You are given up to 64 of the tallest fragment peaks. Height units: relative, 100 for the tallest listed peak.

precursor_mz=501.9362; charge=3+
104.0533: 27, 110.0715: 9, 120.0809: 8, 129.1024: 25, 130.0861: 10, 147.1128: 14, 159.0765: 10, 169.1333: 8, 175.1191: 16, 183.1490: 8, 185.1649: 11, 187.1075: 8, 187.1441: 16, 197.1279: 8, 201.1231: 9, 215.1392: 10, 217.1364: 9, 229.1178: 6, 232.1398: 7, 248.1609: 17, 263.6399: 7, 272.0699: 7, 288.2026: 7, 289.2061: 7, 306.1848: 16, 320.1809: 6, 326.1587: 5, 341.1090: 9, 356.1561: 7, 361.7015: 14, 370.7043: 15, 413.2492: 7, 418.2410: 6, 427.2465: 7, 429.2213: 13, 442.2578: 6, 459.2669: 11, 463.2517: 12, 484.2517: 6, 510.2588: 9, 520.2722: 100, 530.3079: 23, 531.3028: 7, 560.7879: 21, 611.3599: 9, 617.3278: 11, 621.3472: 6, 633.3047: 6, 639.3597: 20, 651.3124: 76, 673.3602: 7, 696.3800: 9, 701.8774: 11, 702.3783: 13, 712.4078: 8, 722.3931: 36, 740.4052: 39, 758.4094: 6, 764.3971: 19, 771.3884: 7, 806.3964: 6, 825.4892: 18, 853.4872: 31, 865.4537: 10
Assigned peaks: 104.0533 (Imm-M); 129.1024 (y1-H2O); 130.0861 (y1-NH3); 147.1128 (y1); 159.0765 (b2); 187.1441 (int IT-CO); 197.1279 (int IT-H2O); 215.1392 (int IT); 248.1609 (y2); 263.6399 (b5^2); 320.1809 (b6^2); 326.1587 (y7^2); 361.7015 (b7-H2O^2); 370.7043 (b7^2); 418.2410 (b8-H2O^2); 427.2465 (b8^2); 429.2213 (b4); 459.2669 (int ITLM); 463.2517 (y5); 484.2517 (b9-NH3^2); 520.2722 (y6); 611.3599 (a6); 621.3472 (b6-H2O); 633.3047 (y7-H2O); 639.3597 (b6); 651.3124 (y7); 673.3602 (y13^2); 701.8774 (y14^2); 702.3783 (y14^2 M+1); 712.4078 (a7); 722.3931 (b7-H2O); 740.4052 (b7); 764.3971 (y8); 825.4892 (a8); 853.4872 (b8); 865.4537 (y9)
Rank 1: TGNRPITLMGGGTTK
How sure: 0.99
Not ruled out: none close
Modifications: none | Chemical formula: C62H110N20O21S | Theoretical neutral mass: 1502.7875 Da | Precursor mass error: -0.5 ppm | Backbone bonds with an ion: 11 of 14 | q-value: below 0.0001 | Protein match: Tyrosine--tRNA ligase (tyrS, A1B3B3) | Protein positions: 67-81 | Stretches of unproven order: N3-R4, G11-T13

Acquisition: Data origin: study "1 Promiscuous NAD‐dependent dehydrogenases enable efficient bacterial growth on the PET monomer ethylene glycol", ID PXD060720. The sample derives from Paracoccus denitrificans SD1. Peptides were produced with trypsin as the protease. Recorded with HCD fragmentation (instrument: Orbitrap Exploris 480).